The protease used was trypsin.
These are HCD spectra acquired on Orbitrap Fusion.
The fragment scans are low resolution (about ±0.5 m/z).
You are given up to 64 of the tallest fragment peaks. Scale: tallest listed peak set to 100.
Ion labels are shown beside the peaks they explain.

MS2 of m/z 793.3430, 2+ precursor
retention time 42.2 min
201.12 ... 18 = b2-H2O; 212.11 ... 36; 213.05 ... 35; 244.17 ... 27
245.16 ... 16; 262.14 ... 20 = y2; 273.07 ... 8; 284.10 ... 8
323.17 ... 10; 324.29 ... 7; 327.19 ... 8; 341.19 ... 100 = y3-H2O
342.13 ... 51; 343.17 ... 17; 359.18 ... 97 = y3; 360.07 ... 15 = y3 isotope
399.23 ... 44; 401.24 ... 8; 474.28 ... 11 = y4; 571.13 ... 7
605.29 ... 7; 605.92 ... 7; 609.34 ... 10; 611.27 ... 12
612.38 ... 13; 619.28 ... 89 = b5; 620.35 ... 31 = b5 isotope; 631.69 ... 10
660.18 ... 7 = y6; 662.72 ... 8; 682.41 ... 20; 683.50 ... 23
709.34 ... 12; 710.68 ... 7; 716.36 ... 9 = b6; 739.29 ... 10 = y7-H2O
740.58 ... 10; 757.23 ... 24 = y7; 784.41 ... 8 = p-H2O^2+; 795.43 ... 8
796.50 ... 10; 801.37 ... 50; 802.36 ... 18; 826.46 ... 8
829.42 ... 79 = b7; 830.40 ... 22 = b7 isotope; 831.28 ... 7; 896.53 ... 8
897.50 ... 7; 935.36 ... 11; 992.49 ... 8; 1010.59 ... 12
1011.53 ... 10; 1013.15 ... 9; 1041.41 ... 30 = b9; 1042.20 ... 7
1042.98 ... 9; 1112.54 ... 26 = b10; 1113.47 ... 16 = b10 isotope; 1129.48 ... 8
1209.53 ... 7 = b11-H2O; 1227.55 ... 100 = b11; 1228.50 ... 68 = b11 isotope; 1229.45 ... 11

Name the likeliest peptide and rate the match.
#1 SMREDPLPDADPNE	99%

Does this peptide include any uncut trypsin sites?
1 (after R3).

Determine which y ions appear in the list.
y2, y3, y4, y6 and y7.

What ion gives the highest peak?
You are looking at b11 at m/z 1227.55, which corresponds to the first 11 residues (SMREDPLPDAD), charge 1+.